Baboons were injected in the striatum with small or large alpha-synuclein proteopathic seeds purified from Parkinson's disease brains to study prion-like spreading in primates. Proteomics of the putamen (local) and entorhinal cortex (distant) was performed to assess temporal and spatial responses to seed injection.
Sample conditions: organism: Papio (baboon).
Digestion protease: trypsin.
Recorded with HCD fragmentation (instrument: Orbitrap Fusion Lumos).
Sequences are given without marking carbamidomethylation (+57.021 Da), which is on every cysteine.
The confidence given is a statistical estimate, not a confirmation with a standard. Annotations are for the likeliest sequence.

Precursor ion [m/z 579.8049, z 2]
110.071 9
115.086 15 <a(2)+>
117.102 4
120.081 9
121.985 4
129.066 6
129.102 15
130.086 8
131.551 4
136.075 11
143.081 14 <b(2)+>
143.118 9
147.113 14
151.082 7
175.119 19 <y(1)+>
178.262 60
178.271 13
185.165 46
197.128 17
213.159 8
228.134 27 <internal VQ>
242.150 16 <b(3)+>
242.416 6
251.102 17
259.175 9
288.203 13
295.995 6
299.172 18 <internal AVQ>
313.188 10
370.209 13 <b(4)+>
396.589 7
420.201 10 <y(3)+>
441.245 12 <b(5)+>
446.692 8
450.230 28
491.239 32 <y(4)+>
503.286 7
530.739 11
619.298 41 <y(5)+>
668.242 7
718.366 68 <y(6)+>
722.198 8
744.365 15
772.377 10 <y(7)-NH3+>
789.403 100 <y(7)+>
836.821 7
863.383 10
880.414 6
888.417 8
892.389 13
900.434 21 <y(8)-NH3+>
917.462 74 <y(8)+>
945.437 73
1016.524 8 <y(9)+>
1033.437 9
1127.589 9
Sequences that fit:
- AAVQAVQAMNR (very high, 99%)
PTMs: none
Calculated mass: 1157.5975 Da
Bonds covered: 8 of 10
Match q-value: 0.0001
Stretches of unproven order: M9-N10